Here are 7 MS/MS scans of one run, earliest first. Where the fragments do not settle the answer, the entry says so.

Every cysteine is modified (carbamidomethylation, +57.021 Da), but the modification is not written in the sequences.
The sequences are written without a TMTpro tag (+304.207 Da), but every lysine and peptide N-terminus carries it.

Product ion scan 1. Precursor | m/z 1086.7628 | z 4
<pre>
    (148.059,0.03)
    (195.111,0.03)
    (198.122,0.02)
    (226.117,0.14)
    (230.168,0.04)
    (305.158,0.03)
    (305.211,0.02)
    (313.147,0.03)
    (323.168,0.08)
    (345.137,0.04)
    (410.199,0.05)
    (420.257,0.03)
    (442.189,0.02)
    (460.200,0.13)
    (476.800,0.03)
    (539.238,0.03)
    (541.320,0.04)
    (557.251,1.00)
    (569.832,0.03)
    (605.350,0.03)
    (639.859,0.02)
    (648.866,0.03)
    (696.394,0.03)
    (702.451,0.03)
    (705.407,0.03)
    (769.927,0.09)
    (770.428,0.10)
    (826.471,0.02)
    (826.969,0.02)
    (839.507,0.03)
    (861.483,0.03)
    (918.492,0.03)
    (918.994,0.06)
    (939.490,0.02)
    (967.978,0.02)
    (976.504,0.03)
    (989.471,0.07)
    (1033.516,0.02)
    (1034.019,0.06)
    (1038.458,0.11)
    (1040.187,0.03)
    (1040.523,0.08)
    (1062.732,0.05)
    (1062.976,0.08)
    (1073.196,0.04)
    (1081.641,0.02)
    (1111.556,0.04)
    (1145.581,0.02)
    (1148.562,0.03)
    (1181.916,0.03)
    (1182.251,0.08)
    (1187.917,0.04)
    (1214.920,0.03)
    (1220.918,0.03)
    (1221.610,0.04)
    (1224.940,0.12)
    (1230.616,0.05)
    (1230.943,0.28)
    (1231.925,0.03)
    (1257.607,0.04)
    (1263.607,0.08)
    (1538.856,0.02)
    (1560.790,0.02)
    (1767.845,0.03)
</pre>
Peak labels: {"y1": 148.059, "y4": 460.200, "y5": 557.251, "b3": 702.451, "b4": 839.507, "b4++": 420.257, "b5++": 476.800, "b6": 1081.641, "b6++": 541.320, "b7++": 569.832, "b8++": 605.350, "b9++": 648.866, "b10++": 705.407, "b11": 1538.856, "b11++": 769.927, "b12++": 826.471, "y3-H2O": 345.137, "y4-H2O": 442.189, "y5-H2O": 539.238, "b9-H2O++": 639.859, "b10-H2O++": 696.394, "b14-H3PO4++": 918.492, "b16-H3PO4++": 1033.516, "b18-H3PO4++": 1148.562, "int. PP": 195.111, "int. QP-CO": 198.122, "int. QP": 226.117, "int. PQS": 313.147, "int. QPP": 323.168, "int. PPQS": 410.199, "tag ion": 305.211, "b11++ isotope": 770.428, "b12++ isotope": 826.969, "b14-H3PO4++ isotope": 918.994}
First choice: RQLHLEGASLELS[Phospho]DDDTESKTSDVNETQPPQSE
Confidence: very likely, 95%
Error: -8.2 ppm | Matched intensity: 59% | Source protein: Myosin-10 (MYH10, P35580) | Species: Homo sapiens

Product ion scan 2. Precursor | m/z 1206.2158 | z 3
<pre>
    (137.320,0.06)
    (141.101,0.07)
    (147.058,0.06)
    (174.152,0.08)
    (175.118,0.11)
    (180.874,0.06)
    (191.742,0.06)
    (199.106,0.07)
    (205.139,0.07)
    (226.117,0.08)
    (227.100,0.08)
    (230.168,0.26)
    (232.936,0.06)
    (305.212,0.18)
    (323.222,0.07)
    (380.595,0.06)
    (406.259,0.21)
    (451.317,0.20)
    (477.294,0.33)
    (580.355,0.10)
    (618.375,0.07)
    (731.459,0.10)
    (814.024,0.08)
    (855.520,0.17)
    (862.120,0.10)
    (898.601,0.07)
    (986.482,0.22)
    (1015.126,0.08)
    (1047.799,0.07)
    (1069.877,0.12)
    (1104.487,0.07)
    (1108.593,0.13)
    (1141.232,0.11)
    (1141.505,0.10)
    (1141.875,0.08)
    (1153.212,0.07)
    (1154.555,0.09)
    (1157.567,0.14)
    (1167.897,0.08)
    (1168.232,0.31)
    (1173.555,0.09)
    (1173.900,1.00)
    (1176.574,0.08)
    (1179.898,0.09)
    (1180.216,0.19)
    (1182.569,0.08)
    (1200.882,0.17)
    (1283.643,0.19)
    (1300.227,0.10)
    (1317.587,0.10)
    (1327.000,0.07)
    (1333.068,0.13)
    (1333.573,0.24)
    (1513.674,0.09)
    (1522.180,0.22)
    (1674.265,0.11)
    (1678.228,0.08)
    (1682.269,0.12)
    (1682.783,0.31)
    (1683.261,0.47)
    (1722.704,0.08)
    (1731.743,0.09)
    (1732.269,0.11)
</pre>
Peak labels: {"y1": 451.317, "y2": 580.355, "y7": 1173.555, "y23++": 1522.180, "b1": 406.259, "b2": 477.294, "b6": 855.520, "tag ion": 305.212}
First choice: TAPPALPTGYDS[Phospho]EEEEESRPMSYDEK
Confidence: long shot, 25%
Other possibilities: TAPPALPTGY[Phospho]DSEEEEESRPMSYDEK (long shot, 20%); TAPPALPT[Phospho]GYDSEEEEESRPMSYDEK (long shot, 15%); TAPPALPTGYDSEEEEES[Phospho]RPMSYDEK (long shot, 15%)
Too few site-determining ions to place the modification firmly.

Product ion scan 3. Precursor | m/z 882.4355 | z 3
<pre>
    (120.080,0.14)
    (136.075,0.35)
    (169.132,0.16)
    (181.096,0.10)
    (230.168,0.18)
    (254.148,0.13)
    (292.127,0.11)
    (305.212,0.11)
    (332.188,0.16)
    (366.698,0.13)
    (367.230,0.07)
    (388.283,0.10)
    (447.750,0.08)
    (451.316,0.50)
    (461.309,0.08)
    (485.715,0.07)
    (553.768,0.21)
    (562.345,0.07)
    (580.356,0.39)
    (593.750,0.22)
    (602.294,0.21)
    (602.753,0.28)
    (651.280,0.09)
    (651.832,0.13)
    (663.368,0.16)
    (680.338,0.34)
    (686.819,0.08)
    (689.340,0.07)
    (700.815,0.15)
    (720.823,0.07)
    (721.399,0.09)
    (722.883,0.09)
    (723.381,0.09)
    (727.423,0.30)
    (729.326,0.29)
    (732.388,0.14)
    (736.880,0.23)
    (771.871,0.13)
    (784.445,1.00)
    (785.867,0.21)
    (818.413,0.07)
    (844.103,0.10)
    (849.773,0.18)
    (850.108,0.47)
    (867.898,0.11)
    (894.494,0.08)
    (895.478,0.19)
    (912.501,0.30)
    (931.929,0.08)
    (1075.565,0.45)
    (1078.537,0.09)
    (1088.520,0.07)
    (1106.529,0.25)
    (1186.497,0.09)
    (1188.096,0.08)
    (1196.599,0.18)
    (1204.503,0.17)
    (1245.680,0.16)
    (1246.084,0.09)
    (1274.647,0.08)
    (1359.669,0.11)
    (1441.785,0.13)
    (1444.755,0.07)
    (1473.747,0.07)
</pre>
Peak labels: {"y1": 451.316, "y2": 580.356, "y3": 727.423, "y4": 784.445, "y5": 912.501, "y6": 1075.565, "y10": 1441.785, "y10++": 721.399, "b1": 461.309, "b3": 663.368, "b3++": 332.188, "b8": 1204.503, "b8++": 602.753, "b9++": 651.280, "b10++": 700.815, "b11++": 729.326, "b12++": 785.867, "y2-H2O": 562.345, "y5-H2O": 894.494, "y5-NH3": 895.478, "y5-H2O++": 447.750, "b4-H3PO4": 732.388, "b4-H3PO4++": 366.698, "b6-H2O++": 485.715, "b8-H3PO4": 1106.529, "b8-H2O": 1186.497, "b8-H3PO4++": 553.768, "b8-H2O++": 593.750, "b9-H3PO4++": 602.294, "b10-H3PO4++": 651.832, "b11-H3PO4": 1359.669, "b11-H3PO4++": 680.338, "b12-H3PO4++": 736.880, "b13-H3PO4++": 818.413, "precursor-H3PO4+++": 849.773, "int. PVG": 254.148, "int. YQ": 292.127, "int. PVGI": 367.230, "imm F": 120.080, "imm Y": 136.075, "tag ion": 305.212, "precursor-H3PO4+++ isotope": 850.108}
First choice: RSDS[Phospho]ASSEPVGIYQGFEK
Confidence: very likely, 90%
Other possibilities: RSDSAS[Phospho]SEPVGIYQGFEK (long shot, 5%)
Too few site-determining ions to place the modification firmly.
Error: -7.0 ppm | Matched intensity: 80% | Source protein: Protein kinase C delta type (PRKCD, Q05655) | Species: Homo sapiens

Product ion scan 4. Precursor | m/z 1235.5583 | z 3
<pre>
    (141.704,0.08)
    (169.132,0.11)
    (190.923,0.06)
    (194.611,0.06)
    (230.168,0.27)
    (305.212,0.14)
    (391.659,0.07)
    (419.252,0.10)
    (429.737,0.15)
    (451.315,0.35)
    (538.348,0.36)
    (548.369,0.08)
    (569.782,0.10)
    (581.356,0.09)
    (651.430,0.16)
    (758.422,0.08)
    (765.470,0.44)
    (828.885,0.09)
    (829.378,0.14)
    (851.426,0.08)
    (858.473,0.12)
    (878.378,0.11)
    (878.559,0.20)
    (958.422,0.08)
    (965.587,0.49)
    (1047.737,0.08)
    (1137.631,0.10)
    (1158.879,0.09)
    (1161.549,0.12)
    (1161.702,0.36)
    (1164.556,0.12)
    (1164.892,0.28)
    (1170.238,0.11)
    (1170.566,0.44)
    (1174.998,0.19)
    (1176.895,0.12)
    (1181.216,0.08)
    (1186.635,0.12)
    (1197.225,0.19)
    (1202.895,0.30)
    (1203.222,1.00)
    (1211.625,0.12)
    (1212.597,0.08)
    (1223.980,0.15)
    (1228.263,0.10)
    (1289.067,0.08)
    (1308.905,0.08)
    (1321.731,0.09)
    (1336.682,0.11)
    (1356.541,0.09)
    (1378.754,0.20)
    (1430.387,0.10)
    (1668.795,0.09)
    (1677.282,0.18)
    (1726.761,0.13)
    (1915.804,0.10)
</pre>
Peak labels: {"y1": 451.315, "y2": 538.348, "y3": 651.430, "y4": 765.470, "y5": 878.559, "y6": 965.587, "y8": 1161.702, "y8++": 581.356, "y9": 1321.731, "y10": 1378.754, "b1": 419.252, "b5-H3PO4": 858.473, "b5-H3PO4++": 429.737, "b7-H3PO4++": 569.782, "precursor-H3PO4+++": 1202.895, "tag ion": 305.212, "precursor-H3PO4+++ isotope": 1203.222}
First choice: NVRS[Phospho]DIS[Phospho]DQEEDEESEGCPVSINLSK
Confidence: likely, 75%
Other possibilities: NVRS[Phospho]DISDQEEDEES[Phospho]EGCPVSINLSK (long shot, 15%)
Too few site-determining ions to place the modification firmly.
Source protein: Pericentriolar material 1 protein (PCM1, Q15154) | Species: Homo sapiens

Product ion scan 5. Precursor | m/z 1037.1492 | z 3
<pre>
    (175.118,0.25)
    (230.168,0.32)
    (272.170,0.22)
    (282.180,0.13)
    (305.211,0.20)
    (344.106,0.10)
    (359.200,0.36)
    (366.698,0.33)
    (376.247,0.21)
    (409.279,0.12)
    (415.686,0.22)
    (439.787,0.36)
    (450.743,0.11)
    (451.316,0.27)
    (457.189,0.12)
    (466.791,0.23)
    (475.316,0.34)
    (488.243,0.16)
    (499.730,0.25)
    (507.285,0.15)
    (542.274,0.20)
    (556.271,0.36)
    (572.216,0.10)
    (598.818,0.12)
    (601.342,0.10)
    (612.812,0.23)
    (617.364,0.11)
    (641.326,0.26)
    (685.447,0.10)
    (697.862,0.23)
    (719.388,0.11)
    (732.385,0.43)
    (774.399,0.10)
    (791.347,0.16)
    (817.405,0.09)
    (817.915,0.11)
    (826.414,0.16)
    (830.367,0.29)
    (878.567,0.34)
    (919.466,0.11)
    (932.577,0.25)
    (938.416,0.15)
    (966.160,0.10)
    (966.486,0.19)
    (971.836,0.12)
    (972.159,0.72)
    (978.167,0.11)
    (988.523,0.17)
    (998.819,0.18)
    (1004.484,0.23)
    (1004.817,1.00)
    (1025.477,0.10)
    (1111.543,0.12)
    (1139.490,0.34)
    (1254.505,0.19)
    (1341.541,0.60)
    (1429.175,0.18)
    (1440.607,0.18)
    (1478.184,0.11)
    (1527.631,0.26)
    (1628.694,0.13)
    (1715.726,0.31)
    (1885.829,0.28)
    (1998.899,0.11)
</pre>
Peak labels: {"y1": 175.118, "y3": 359.200, "y4": 488.243, "y7": 791.347, "y8": 938.416, "y10": 1139.490, "y11": 1254.505, "y12": 1341.541, "y13": 1440.607, "y14": 1527.631, "y15": 1628.694, "y16": 1715.726, "y18": 1885.829, "y19": 1998.899, "b4": 830.367, "b4++": 415.686, "b6++": 499.730, "b7": 1111.543, "b7++": 556.271, "b8++": 612.812, "b9++": 641.326, "b10++": 697.862, "b3-H3PO4": 617.364, "b4-H3PO4": 732.385, "b4-H3PO4++": 366.698, "b6-H3PO4++": 450.743, "b7-H3PO4++": 507.285, "b13-H2O++": 826.414, "b15-H2O++": 919.466, "precursor-H3PO4+++": 1004.484, "int. PAL": 282.180, "tag ion": 305.211}
First choice: RS[Phospho]SDPALIGLSTSVSDSNFSSEEPSR
Confidence: toss-up, 55%
Other possibilities: RSS[Phospho]DPALIGLSTSVSDSNFSSEEPSR (toss-up, 45%)
Too few site-determining ions to place the modification firmly.
Source protein: Partitioning defective 3 homolog (PARD3, Q8TEW0) | Species: Homo sapiens

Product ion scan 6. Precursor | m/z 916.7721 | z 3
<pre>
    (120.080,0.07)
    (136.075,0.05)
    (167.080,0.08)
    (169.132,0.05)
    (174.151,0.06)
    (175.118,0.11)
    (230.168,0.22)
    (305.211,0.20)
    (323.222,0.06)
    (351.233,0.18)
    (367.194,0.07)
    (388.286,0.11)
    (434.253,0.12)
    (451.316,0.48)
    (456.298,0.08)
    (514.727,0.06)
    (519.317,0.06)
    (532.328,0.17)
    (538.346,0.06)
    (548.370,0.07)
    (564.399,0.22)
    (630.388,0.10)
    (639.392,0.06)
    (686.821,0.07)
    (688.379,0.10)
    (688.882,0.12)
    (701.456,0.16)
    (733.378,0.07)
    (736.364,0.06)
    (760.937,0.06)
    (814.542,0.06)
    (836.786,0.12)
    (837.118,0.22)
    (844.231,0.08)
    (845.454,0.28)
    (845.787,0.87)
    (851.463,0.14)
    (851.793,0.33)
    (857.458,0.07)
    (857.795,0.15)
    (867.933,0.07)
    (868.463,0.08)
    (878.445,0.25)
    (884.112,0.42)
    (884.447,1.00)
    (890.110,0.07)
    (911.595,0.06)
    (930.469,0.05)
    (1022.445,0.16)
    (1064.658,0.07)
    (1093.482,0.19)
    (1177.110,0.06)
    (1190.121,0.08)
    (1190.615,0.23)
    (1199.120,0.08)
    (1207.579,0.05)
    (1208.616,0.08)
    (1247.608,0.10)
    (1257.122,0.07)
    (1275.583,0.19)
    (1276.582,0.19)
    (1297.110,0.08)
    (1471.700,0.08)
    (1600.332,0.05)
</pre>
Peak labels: {"y1": 451.316, "y2": 564.399, "y3": 701.456, "y3++": 351.233, "y4": 814.542, "y5": 911.595, "y5++": 456.298, "y9++": 688.379, "b1": 434.253, "b5": 733.378, "b7": 1022.445, "b8": 1093.482, "y9-H3PO4++": 639.392, "b10-H3PO4": 1275.583, "b12-H3PO4": 1471.700, "precursor-H3PO4+++": 884.112, "tag ion": 305.211, "y9++ isotope": 688.882, "precursor-H3PO4+++ isotope": 884.447, "b10-H3PO4 isotope": 1276.582}
First choice: EAGNGCEAIS[Phospho]PVTS[Phospho]PLHLK
Confidence: very likely, 90%
Other possibilities: EAGNGCEAIS[Phospho]PVT[Phospho]SPLHLK (long shot, 10%)
Too few site-determining ions to place the modification firmly.
Error: -11.2 ppm | Matched intensity: 44%

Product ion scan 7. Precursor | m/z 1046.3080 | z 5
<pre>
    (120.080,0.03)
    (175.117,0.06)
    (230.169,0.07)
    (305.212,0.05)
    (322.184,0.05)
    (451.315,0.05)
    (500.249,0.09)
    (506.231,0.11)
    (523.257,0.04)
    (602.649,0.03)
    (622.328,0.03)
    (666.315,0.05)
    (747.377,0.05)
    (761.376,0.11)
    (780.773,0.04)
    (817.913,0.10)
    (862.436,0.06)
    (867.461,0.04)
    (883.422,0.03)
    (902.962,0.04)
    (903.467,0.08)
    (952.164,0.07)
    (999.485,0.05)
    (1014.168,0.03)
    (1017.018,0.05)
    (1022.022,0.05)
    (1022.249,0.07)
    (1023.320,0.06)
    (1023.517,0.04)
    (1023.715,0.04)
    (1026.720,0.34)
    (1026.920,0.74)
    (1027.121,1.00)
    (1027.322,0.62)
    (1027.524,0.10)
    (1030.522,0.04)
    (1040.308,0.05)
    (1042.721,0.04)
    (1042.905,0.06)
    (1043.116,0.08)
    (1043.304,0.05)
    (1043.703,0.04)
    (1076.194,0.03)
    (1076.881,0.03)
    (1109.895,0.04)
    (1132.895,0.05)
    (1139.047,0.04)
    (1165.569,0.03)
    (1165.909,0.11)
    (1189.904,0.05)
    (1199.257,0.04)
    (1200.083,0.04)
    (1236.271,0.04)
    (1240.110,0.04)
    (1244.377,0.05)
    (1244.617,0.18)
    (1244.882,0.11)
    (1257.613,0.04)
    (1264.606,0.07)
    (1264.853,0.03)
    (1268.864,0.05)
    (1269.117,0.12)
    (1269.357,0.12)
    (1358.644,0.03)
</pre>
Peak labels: {"y1": 175.117, "y25+++": 1165.569, "y27+++": 1236.271, "b4": 666.315, "b6": 862.436, "b7": 999.485, "b7++": 500.249, "b12++": 761.376, "b13++": 817.913, "b14++": 867.461, "b15++": 902.962, "b17++": 1017.018, "b19++": 1139.047, "precursor-H3PO4^5": 1026.720, "precursor-H2O^5": 1042.721, "precursor-NH3^5": 1042.905, "tag ion": 305.212, "b15++ isotope": 903.467, "precursor-H3PO4^5 isotope": 1026.920, "precursor-H3PO4^5 2nd isotope": 1027.121, "precursor-H3PO4^5 3rd isotope": 1027.322, "y25+++ isotope": 1165.909}
First choice: CGSGPVHISGQHLVAVEEDAESEDEEEEDVKLLSIS[Phospho]GKR
Confidence: long shot, 35%
Other possibilities: CGSGPVHISGQHLVAVEEDAESEDEEEEDVKLLS[Phospho]ISGKR (long shot, 30%); CGSGPVHISGQHLVAVEEDAES[Phospho]EDEEEEDVKLLSISGKR (long shot, 20%)
Too few site-determining ions to place the modification firmly.
Source protein: Nucleophosmin (NPM1, P06748) | Species: Homo sapiens

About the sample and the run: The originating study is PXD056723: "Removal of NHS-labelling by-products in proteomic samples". The study covers Homo sapiens and Bos taurus. The sample: strain: Expi293; material: cell line tryptic peptides; treatment: pooled quench conditions; extract: phosphopeptide enriched (Zr IMAC); pooled channels: Tris, hydroxylamine, methylamine quench. The sample was digested using trypsin. MS/MS on Orbitrap Ascend, fragmentation by HCD.